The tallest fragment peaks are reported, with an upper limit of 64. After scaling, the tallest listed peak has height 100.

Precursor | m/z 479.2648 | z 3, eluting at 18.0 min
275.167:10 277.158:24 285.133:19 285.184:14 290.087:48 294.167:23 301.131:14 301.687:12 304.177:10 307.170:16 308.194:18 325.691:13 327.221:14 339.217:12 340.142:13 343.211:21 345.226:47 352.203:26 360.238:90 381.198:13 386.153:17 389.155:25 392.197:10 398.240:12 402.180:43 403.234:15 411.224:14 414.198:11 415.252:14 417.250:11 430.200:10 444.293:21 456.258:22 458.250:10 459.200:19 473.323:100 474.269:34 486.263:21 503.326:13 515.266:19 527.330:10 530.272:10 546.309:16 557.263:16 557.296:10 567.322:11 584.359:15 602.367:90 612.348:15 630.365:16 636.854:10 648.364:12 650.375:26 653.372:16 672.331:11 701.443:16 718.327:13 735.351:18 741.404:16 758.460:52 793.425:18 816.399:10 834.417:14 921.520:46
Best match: YLTHYGVEIGRK
Match confidence: very strong
Other contenders: n/a
Chemical formula: C66H102N18O18
Calculated monoisotopic mass: 1434.7619 Da
Precursor mass error: +7.4 ppm
Cleavages seen: 8 of 11
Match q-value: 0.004
From protein: 40S ribosomal protein S8 (F2D483)
Location: 114-125
Neutral mass: 1434.773 Da
Cleavage: one end was not made by the enzyme
Marked peaks:
  277.158 b2
  301.687 y5(2+)
  343.211 y3-NH3
  352.203 internal LTH
  360.238 y3
  402.180 internal THY
  456.258 internal EIGR
  459.200 internal THYG
  473.323 y4
  515.266 b4
  584.359 y5-H2O
  602.367 y5
  636.854 y11(2+)
  701.443 y6
  735.351 b6
  758.460 y7
  816.399 b7-H2O
  834.417 b7
  921.520 y8

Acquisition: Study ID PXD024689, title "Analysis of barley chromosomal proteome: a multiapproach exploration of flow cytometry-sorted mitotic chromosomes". Source species: Hordeum vulgare. Sample conditions: strain: Morex. Digestion enzyme: trypsin. MS used: maXis.